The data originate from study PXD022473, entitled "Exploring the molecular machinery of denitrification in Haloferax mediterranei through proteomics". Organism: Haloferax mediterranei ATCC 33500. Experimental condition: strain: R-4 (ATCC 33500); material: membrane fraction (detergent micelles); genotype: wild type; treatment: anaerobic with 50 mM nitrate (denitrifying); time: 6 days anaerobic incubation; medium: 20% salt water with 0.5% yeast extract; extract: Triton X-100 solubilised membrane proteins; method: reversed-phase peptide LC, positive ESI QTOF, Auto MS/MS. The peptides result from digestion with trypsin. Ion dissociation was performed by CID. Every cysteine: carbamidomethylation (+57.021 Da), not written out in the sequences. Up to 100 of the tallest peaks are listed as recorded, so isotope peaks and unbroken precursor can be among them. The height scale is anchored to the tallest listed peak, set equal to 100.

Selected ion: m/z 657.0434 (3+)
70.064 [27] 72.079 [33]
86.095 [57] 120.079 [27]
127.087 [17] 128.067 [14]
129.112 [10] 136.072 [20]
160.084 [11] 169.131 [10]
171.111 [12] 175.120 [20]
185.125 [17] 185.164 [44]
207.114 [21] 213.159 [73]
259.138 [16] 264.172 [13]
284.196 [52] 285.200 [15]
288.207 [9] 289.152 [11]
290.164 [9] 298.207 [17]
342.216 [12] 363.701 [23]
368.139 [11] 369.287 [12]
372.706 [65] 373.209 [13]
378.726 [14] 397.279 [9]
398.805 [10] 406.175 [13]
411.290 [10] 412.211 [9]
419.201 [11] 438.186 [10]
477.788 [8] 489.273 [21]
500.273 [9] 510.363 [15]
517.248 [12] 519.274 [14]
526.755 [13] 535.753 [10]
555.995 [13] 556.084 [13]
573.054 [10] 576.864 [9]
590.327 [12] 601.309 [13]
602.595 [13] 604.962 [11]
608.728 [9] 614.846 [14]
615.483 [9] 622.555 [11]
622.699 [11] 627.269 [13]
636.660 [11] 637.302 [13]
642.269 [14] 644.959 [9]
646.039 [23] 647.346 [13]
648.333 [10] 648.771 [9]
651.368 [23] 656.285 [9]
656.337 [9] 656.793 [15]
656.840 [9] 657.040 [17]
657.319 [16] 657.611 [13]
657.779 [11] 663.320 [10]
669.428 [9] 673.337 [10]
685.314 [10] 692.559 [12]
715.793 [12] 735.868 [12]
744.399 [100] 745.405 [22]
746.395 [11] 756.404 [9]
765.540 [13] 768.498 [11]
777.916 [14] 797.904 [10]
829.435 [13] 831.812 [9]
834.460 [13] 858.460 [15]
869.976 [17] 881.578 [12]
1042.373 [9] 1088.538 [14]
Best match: VIALLSK(+43.01)LGEGTPGTSINR (90%)
Modifications: carbamylation on K7; Molecular formula: C85H149N25O28; Calculated monoisotopic mass: 1968.1004 Da; Explained intensity: 49%; Bonds covered: 11 of 18; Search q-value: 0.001; From protein: acetyl-CoA C-acyltransferase (paaJ, I3R638); Protein positions: 69-87; Precursor neutral mass: 1968.108 Da; Residues whose order the peaks leave open: V1-I2, S6-K7, G9-T12, S16-N18
Peaks accounted for:
y1: 175.12
y4: 489.27
y5: 590.33
y6: 647.35
y7: 744.40
y7^2+: 372.71
y11: 1088.54
y12^2+: 601.31
b2: 213.16
b3: 284.20
b4: 397.28
b5: 510.36
b7: 768.50
b8: 881.58
y7-H2O^2+: 363.70
y15-H2O^2+: 777.92
y16-H2O^2+: 834.46
y17-H2O^2+: 869.98
a2: 185.16
a4: 369.29
precursor-NH3^3+: 651.37
precursor^3+: 657.04
LG internal: 171.11
SK(+43.01) internal: 259.14
imm. P: 70.06
imm. V: 72.08
imm. L/I: 86.10
imm. R: 129.11
b3 iso1: 285.20
y7^2+ iso1: 373.21
y7 iso1: 745.41